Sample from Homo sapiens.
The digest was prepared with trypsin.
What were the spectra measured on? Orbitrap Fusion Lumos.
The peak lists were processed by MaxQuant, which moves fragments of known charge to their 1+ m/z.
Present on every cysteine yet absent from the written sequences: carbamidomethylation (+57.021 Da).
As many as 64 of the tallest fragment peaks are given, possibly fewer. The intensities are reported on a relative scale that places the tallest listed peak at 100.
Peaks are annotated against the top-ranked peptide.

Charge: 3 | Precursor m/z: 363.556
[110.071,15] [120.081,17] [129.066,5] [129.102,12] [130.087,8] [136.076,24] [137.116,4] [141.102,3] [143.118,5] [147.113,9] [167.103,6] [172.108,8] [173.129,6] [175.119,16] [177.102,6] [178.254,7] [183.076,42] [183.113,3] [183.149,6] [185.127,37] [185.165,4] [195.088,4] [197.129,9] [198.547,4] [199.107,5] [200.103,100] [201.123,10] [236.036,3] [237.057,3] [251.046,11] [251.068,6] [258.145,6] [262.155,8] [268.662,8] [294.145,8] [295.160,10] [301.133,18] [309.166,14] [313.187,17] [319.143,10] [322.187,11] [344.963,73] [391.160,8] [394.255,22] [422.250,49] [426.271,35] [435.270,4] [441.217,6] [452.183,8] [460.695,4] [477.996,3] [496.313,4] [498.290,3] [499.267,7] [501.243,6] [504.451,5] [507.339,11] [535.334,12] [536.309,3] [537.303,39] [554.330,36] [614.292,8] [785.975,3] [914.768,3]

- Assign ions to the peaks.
  185.127 y1 +R[Label:13C(6)15N(4)], 313.187 y2 +Q, 426.271 y3 +L, 554.330 y4 +Q, 309.166 b3 +K[Label:13C(6)15N(2)]GD, 422.250 b4 +I, 535.334 b5 +I, 537.303 y4-NH3, 394.255 a4, 507.339 a5

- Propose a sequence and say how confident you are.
  K[Label:13C(6)15N(2)]GDIIQLQR[Label:13C(6)15N(4)] [high, 99%]

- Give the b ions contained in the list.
  b3, b4 and b5.

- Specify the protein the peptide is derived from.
  Bifunctional glutamate/proline--tRNA ligase (EPRS1, P07814), residues 666 to 674.